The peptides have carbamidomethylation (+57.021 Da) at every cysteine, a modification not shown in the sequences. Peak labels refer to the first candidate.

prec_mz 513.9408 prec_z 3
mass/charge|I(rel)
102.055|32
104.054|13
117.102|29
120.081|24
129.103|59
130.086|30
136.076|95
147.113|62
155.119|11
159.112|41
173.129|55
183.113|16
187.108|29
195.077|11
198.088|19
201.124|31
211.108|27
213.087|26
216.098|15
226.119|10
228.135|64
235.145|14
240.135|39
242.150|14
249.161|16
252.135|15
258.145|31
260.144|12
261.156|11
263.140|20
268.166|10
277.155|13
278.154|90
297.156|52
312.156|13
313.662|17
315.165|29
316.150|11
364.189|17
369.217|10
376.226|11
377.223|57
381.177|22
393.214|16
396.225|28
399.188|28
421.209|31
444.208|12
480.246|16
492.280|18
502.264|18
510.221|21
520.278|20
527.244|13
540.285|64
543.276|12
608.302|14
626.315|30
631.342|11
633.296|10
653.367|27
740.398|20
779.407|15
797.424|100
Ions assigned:
102.06: E immonium
104.05: M immonium
129.10: y1-H2O
130.09: y1-NH3
136.08: Y immonium
147.11: y1
159.11: internal-SV-CO
173.13: internal-TV-CO
183.11: internal-TV-H2O
187.11: internal-SV
198.09: internal-QS-H2O
201.12: internal-TV
211.11: b2-NH3
216.10: internal-QS
228.14: b2
235.15: internal-YV-CO
240.14: internal-TVG-H2O
249.16: internal-LY-CO
258.15: internal-TVG
260.14: y2-H2O
263.14: internal-YV
277.16: internal-LY
278.15: y2
297.16: b3-H2O
315.17: b3
316.15: internal-SVE
364.19: internal-SLY
376.23: internal-LYV
377.22: y3
396.23: b4-H2O
421.21: internal-GSLY
444.21: internal-QSVE
540.29: y4
543.28: b5
626.32: b6-H2O
653.37: y5
740.40: y6
779.41: y7-H2O
797.42: y7
Peptide call: VQSVETVGSLYVMK
Match confidence: 99%
Calculated mass: 1538.8014 Da; Explained intensity: 77%; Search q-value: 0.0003

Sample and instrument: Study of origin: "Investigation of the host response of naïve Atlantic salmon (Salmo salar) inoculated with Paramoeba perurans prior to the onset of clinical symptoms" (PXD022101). Sample species: Salmo salar. Recorded for this sample: material: blood serum. Proteolysis: trypsin. How were the spectra acquired? On Q Exactive, using HCD.